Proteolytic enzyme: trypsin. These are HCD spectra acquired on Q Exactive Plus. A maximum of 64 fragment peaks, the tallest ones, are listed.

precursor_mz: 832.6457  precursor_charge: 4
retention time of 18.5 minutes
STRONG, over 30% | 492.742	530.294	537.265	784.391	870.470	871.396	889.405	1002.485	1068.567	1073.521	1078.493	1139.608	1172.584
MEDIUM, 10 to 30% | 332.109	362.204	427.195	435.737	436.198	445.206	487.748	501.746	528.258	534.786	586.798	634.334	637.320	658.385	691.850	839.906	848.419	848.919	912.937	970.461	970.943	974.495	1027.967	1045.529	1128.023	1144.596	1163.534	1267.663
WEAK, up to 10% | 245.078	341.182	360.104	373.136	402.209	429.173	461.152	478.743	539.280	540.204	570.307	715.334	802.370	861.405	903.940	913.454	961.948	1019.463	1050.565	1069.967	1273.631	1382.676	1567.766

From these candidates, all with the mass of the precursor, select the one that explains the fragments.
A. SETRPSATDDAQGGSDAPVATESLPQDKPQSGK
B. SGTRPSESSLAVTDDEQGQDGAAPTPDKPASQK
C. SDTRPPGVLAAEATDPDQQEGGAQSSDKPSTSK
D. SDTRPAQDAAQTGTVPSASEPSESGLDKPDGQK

Best fit: B

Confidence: 0.99
Explained peaks: {"DE internal": 245.078, "TDD internal": 332.109, "PDK internal": 341.182, "DDE internal": 360.104, "y3": 362.204, "DEQ internal": 373.136, "b4": 402.209, "QGQD internal": 429.173, "y8++": 435.737, "b9-H2O++": 436.198, "b9++": 445.206, "TDDE internal": 461.152, "b10-H2O++": 492.742, "b10++": 501.746, "b11-H2O++": 528.258, "y5": 530.294, "y10++": 534.786, "b11++": 537.265, "PTPDK internal": 539.280, "y11++": 570.307, "b12++": 586.798, "y13++": 634.334, "b13++": 637.320, "y6": 658.385, "y14++": 691.850, "b7": 715.334, "y16++": 784.391, "b8": 802.370, "y17-NH3++": 839.906, "y17++": 848.419, "y17++ isotope": 848.919, "a9": 861.405, "y8": 870.470, "b9-H2O": 871.396, "b9": 889.405, "y18-H2O++": 903.940, "y18++": 912.937, "y19-NH3++": 961.948, "y19++": 970.461, "a10": 974.495, "b10": 1002.485, "y20-NH3++": 1019.463, "y20++": 1027.967, "a11": 1045.529, "y10-H2O": 1050.565, "y10": 1068.567, "y21-NH3++": 1069.967, "b11": 1073.521, "y21++": 1078.493, "y22++": 1128.023, "y11": 1139.608, "a12": 1144.596, "y23++": 1163.534, "b12": 1172.584, "y13": 1267.663, "b13": 1273.631, "y14": 1382.676, "y16": 1567.766}